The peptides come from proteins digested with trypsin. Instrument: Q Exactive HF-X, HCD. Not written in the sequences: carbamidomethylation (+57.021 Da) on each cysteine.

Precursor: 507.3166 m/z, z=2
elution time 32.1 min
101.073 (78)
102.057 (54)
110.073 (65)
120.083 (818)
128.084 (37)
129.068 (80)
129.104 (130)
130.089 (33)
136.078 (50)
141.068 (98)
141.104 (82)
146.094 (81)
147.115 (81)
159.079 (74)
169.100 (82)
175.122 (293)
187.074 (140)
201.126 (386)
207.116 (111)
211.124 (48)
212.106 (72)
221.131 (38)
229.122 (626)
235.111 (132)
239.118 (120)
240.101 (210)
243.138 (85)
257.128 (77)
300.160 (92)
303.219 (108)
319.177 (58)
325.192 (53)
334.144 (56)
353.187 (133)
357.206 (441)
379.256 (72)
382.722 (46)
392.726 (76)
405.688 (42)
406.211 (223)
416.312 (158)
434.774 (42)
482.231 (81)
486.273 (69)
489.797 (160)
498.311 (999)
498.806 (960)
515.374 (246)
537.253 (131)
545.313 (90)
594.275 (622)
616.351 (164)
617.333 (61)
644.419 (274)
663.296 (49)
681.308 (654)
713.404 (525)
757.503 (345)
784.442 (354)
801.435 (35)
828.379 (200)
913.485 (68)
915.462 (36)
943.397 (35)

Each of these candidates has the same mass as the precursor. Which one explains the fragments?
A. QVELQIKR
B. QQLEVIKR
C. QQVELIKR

The answer is QQLEVIKR, option B. The b and y ions that match come to 2 for A, 7 for B and 5 for C.

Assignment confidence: 0.99
Annotated peaks: [(101.073, "a1"), (102.057, "immonium E"), (175.122, "y1"), (239.118, "b2-H2O"), (240.101, "b2-NH3"), (257.128, "b2"), (303.219, "y2"), (353.187, "b3-NH3"), (379.256, "y6²⁺"), (434.774, "y7-NH3²⁺"), (482.231, "b4-NH3"), (498.311, "prec-H2O²⁺"), (498.806, "prec-NH3²⁺"), (515.374, "y4"), (644.419, "y5"), (757.503, "y6")]